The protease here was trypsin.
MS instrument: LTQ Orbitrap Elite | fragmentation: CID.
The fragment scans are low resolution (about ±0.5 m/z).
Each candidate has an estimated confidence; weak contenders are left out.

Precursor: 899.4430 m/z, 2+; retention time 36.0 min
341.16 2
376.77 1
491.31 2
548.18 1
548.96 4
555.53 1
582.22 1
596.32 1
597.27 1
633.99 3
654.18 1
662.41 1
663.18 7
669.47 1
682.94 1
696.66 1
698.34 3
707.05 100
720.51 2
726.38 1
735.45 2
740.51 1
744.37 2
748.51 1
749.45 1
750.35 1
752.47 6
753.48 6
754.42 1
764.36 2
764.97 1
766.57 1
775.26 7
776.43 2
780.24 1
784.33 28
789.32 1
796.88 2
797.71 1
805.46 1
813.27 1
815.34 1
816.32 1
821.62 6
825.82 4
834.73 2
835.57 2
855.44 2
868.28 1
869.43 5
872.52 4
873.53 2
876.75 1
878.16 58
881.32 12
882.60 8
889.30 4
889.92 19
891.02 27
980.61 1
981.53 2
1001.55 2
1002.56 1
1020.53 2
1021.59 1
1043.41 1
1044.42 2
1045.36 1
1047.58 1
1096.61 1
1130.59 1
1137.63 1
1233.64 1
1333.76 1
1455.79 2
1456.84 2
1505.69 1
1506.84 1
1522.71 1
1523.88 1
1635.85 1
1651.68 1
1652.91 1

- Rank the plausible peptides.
  [+43.0058]-INDPNAEEQRQALEK, 85%

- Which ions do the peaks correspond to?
    707.05 y12++
  821.62 y14++
  872.52 y7
  744.37 y6
  764.36 y13++
  873.53 y7 M+1

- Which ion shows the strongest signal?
  The signal at m/z 707.05 is annotated y12++: the last 12 residues (PNAEEQRQALEK), charge 2+.